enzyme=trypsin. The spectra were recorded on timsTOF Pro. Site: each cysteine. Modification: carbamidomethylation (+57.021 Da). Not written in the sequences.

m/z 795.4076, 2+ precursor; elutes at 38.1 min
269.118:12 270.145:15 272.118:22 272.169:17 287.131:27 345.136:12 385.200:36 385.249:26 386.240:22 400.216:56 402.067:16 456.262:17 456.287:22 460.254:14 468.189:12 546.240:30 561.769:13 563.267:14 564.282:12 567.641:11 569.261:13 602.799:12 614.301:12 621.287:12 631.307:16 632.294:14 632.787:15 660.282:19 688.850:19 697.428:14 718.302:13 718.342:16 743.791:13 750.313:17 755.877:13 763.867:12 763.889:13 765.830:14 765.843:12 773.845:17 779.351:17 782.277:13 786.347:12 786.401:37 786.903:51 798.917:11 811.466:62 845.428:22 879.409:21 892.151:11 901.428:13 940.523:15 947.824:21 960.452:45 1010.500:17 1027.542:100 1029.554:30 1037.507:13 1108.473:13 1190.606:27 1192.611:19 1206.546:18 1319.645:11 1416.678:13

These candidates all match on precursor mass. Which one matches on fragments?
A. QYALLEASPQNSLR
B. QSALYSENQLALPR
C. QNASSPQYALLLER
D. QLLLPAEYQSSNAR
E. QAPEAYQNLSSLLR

Result: B, QSALYSENQLALPR.

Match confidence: secure
Assignments:
- 269.118: b3-18
- 272.169: y2
- 287.131: b3
- 385.249: y3
- 400.216: b4
- 456.287: y4
- 546.240: b5-17
- 563.267: b5
- 632.294: b6-18
- 697.428: y6
- 779.351: b7
- 786.401: p-18^2+
- 786.903: p-17^2+
- 811.466: y7
- 940.523: y8
- 1010.500: y9-17
- 1027.542: y9
- 1190.606: y10